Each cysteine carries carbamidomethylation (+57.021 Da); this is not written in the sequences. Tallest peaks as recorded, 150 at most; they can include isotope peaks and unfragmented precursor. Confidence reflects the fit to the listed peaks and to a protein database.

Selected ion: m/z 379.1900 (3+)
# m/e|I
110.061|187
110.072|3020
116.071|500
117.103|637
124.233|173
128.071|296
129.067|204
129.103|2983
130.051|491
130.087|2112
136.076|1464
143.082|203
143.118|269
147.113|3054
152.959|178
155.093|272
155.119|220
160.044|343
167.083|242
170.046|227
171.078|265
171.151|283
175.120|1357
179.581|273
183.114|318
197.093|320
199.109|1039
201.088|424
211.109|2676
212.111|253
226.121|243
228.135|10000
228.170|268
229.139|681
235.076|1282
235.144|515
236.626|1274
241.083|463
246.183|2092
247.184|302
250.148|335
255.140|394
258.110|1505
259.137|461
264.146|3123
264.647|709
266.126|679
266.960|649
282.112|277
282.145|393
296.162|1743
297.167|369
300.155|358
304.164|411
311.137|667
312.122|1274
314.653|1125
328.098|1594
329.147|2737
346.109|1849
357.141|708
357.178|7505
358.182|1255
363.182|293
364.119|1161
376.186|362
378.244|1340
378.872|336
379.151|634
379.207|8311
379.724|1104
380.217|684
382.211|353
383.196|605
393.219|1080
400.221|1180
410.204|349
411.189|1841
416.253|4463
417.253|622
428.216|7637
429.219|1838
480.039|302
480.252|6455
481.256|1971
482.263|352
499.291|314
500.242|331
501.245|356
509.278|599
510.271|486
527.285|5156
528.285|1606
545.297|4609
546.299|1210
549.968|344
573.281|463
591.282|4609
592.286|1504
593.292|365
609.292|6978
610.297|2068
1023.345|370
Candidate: VQEAVESM(ox)VK
Certainty: 90%
Modifications: oxidation on M8 | Calculated mass: 1134.5591 Da | Mass error: -9.6 ppm | Bonds covered: 8 of 9
Ions assigned:
  228.135 b2
  428.216 b4
  357.178 b3
  609.292 y5
  480.252 y4
  527.285 b5
  545.297 y5-CH4SO
  591.282 y5-H2O
  416.253 y4-CH4SO
  147.113 y1
  129.103 y1-H2O
  329.147 internal QEA
  211.109 b2-NH3
  130.087 y1-NH3
  246.183 y2
  610.297 y5 M+1
  481.256 y4 M+1
  346.109 internal ESM(ox)-H2O
  411.189 b4-NH3
  429.219 b4 M+1
  528.285 b5 M+1
  258.110 internal QE
  592.286 y5-H2O M+1
  235.076 internal SM(ox)
  358.182 b3 M+1
  546.299 y5-CH4SO M+1
  400.221 a4
  364.119 internal ESM(ox)
  393.219 y3
  229.139 b2 M+1
  311.137 internal QEA-H2O
  417.253 y4-CH4SO M+1
  509.278 b5-H2O
  201.088 internal EA
  282.145 internal EAV-H2O
  593.292 y5-H2O M+2
  300.155 internal EAV
  482.263 y4 M+2
  410.204 b4-H2O
  499.291 a5
  247.184 y2 M+1
  228.170 y2-H2O
  212.111 b2-NH3 M+1

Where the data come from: Sampled organism(s): Homo sapiens. The peptides come from proteins digested with trypsin. MS2 fragmentation method: HCD.